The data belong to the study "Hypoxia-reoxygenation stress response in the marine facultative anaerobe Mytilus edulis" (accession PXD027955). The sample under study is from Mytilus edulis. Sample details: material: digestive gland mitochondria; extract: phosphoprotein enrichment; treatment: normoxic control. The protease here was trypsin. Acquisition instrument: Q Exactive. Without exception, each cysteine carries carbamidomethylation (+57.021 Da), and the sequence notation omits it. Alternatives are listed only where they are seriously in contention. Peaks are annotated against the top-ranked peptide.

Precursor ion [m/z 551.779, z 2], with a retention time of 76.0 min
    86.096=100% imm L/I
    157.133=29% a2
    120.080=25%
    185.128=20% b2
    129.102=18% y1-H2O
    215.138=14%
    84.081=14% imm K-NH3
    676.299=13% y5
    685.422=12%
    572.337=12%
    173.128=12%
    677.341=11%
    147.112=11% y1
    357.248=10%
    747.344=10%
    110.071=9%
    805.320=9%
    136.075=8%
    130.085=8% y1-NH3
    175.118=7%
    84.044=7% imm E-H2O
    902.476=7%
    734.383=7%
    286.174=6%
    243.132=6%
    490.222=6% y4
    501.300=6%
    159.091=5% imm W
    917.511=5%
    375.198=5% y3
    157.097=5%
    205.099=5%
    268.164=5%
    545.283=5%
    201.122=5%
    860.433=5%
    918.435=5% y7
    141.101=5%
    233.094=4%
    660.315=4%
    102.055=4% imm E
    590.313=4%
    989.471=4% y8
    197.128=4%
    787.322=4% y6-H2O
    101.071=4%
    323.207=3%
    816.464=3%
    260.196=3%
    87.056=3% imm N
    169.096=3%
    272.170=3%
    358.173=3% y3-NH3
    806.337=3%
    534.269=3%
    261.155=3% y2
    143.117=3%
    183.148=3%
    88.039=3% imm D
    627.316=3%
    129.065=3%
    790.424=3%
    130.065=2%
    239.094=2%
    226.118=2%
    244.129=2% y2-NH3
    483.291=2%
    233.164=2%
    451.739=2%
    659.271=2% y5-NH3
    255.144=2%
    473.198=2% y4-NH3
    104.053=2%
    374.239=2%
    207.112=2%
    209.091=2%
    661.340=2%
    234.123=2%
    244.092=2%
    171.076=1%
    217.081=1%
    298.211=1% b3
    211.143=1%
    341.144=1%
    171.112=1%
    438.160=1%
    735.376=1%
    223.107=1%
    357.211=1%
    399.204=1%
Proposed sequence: LAIEWDNNK (99%)
Elemental formula: C49H75N13O16
Calculated monoisotopic mass: 1101.5455 Da
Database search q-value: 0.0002
Organism: Mytilus edulis
Observed mass: 1101.543 Da